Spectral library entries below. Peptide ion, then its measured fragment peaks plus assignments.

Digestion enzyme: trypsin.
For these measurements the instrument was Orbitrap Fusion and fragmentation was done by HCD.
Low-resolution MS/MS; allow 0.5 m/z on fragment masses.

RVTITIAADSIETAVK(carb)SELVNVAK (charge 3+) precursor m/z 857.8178
127.08 <0.392> 129.07 <0.623>[a_1 or y_1-H2O] 133.06 <0.503> 147.11 <0.421>[y_1] 173.15 <0.475> 185.12 <0.446> 200.14 <0.254>[y_2-H2O] 201.10 <0.498> 213.14 <0.269> 218.18 <0.629>[y_2]
228.10 <0.376>[a_2] 243.14 <0.250> 317.11 <0.270>[y_3] 340.18 <0.210>[b_3-NH3] 356.30 <0.222> 357.14 <0.401>[b_3] 358.20 <0.316> 378.34 <0.392>[b_7++] 413.50 <0.556> 414.31 <0.215>
425.30 <0.239> 431.19 <1.000>[y_4] 470.22 <0.363>[b_4] 471.33 <0.426>[b_9++] 505.63 <0.437> 514.80 <0.695>[b_10++] 530.26 <0.433>[y_5] 562.07 <0.613> 562.94 <0.307> 571.35 <0.396>[b_5]
643.32 <0.451>[y_6] 656.27 <0.365> 677.38 <0.573> 684.42 <0.745>[b_6] 685.36 <0.307>[b_6 iso1] 698.79 <0.486> 712.98 <0.532> 714.54 <0.415>[b_20+++] 715.47 <0.331> 718.85 <0.335>
755.44 <0.761>[b_7] 772.40 <0.547>[y_7] 826.52 <0.603>[b_8] 837.33 <0.905> 843.50 <0.849> 860.48 <0.581> 923.10 <0.284> 941.52 <0.727>[b_9] 942.61 <0.254>[b_9 iso1] 955.48 <0.298>
965.37 <0.268>[b_18++] 987.48 <0.543> 1010.55 <0.678>[b_10-H2O] 1013.57 <0.444> 1028.50 <0.865>[b_10] 1029.54 <0.415>[b_10 iso1] 1030.51 <0.728>[y_9] 1078.57 <0.414> 1112.60 <0.352> 1113.49 <0.272>
1129.61 <0.705>[y_10] 1130.59 <0.417>[y_10 iso1] 1141.52 <0.664>[b_11] 1142.53 <0.339>[b_11 iso1] 1201.57 <0.318> 1243.55 <0.287> 1244.61 <0.333> 1270.70 <0.445>[b_12] 1271.74 <0.242>[b_12 iso1] 1295.43 <0.235>
1301.66 <0.281>[y_12] 1302.76 <0.113>[y_12 iso1] 1317.01 <0.279> 1331.66 <0.141> 1357.68 <0.154> 1371.70 <0.205>[b_13] 1401.79 <0.350> 1414.80 <0.131> 1429.80 <0.132> 1430.71 <0.221>[y_13]
1442.77 <0.310>[b_14] 1443.79 <0.140>[b_14 iso1] 1509.11 <0.070> 1541.85 <0.257>[b_15] 1542.78 <0.144>[b_15 iso1] 1558.78 <0.490> 1559.73 <0.249> 1560.74 <0.083> 1607.84 <0.042> 1611.58 <0.043>
1612.71 <0.039> 1620.72 <0.032> 1629.06 <0.041> 1652.01 <0.038> 1708.18 <0.028> 1712.86 <0.075>[b_16] 1721.33 <0.022> 1729.81 <0.027> 1755.13 <0.041> 1777.92 <0.027>
Match probability: 0.90